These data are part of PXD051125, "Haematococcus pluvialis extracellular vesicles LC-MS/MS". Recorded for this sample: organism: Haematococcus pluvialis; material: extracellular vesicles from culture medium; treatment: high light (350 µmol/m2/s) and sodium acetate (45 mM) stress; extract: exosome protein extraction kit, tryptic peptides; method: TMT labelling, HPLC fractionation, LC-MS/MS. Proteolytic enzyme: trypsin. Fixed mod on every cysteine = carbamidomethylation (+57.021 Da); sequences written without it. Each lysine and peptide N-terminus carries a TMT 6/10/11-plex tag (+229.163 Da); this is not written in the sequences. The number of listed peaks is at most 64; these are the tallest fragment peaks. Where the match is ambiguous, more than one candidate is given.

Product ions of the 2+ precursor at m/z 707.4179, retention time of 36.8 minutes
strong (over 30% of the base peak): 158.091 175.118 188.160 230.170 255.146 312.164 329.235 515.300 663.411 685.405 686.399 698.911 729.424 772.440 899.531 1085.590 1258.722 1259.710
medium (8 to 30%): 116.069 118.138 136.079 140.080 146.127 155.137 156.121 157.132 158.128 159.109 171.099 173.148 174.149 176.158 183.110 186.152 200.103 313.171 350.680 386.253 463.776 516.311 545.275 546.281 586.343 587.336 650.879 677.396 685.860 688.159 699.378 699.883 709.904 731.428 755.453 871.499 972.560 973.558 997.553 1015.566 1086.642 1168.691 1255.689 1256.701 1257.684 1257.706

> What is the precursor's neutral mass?
1412.821 Da; that is (m/z − 1.00728) times 2.

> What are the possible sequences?
VADAVSVTLGPR [99%]

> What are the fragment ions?
y1-NH3: 158.091
y1: 175.118
cleaved tag: 230.170
y2-NH3: 255.146
y3-NH3: 312.164
b1: 329.235
b3: 515.300
b4: 586.343
b5: 685.405
parent-NH3^2: 698.911
y7: 729.424
b6: 772.440
b7: 871.499
y9: 899.531
b8: 972.560
y11: 1085.590

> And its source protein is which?
RuBisCO large subunit-binding protein subunit alpha, chloroplastic (HaLaN_25498, A0A6A0A079, Haematococcus lacustris), residues 27 to 38.

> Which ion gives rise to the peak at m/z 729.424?
m/z 729.424 corresponds to y7, i.e. the last 7 residues (SVTLGPR), charge 1+.